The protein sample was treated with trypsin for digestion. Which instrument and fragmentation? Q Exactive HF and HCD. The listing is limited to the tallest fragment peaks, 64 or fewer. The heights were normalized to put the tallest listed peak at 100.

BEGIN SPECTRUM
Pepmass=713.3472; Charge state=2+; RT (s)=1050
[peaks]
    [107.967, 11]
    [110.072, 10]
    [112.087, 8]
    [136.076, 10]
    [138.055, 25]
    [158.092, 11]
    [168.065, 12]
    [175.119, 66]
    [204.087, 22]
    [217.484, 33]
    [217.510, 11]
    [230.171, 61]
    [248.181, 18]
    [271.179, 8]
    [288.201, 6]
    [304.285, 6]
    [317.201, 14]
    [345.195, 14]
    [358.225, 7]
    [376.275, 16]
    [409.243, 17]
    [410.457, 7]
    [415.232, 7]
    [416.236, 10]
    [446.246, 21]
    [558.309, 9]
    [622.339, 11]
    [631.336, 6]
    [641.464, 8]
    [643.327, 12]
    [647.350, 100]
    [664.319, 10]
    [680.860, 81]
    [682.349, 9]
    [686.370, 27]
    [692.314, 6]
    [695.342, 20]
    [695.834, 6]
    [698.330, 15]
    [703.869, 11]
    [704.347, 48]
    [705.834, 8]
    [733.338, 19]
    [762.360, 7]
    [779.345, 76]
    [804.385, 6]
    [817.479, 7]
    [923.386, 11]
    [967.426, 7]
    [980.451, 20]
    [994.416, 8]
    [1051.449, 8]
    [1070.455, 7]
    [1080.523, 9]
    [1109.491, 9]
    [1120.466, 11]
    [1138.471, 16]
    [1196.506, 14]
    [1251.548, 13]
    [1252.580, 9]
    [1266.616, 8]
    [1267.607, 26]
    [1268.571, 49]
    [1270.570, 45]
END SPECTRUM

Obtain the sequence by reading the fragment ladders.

Since the precursor at m/z 713.3472 has charge 2+, its neutral mass is 1424.680 Da.

y fragments, read from the C-terminus, starting with one water and one proton (19.018):
y1 175.119: +156.101 = R
y2 288.201: +113.082 = L/I
y 647.350: +359.149 = an open gap
y 762.360: +115.010 = D
y 980.451: +218.091 = a gap (could be A + F, or A + M(+15.99), or M + S, in either order)
y 1109.491: +129.040 = E
Going from the last y ion to the whole peptide (MH+): 316.20 = S with the terminal +229.16

From the N-terminus, the b series, with one proton (1.007) as its origin:
b1 317.201: +316.194 = S with the terminal +229.16
b2 446.246: +129.045 = E
b4 664.319: +218.073 = a gap (could be A + M(+15.99), or M + S, in either order)
b5 779.345: +115.026 = D
b7 923.386: +144.041 = a gap (could be G + S, in either order)
b8 994.416: +71.030 = A
b9 1051.449: +57.033 = G
b10 1138.471: +87.022 = S
b11 1251.548: +113.077 = L/I
From the last b ion up to MH+ less water: 156.13 = R

These singly charged ions give only part of the sequence: (+229.16)-SE<218.073>D<144.041>AGSLR. L = Leu or Ile.

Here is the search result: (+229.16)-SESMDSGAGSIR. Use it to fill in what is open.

218.073 = SM (calculated 218.073)
144.041 = SG (calculated 144.053)
The whole peptide comes to 1424.677 Da, against 1424.680 measured.

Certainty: high, 99%
Marked peaks: y7 at 647.350, b5 at 779.345, y1 at 175.119, cleaved tag at 230.171, precursor-H2O²⁺ at 704.347, b2 at 446.246, y10 at 980.451, b10 at 1138.471, b1 at 317.201, b11 at 1251.548, b10-H2O at 1120.466, y1-NH3 at 158.092, b7 at 923.386, b4 at 664.319, y11 at 1109.491, b9 at 1051.449, y2-NH3 at 271.179, b8 at 994.416, imm. R-NH3 at 112.087, y4-NH3 at 415.232, y8 at 762.360, y2 at 288.201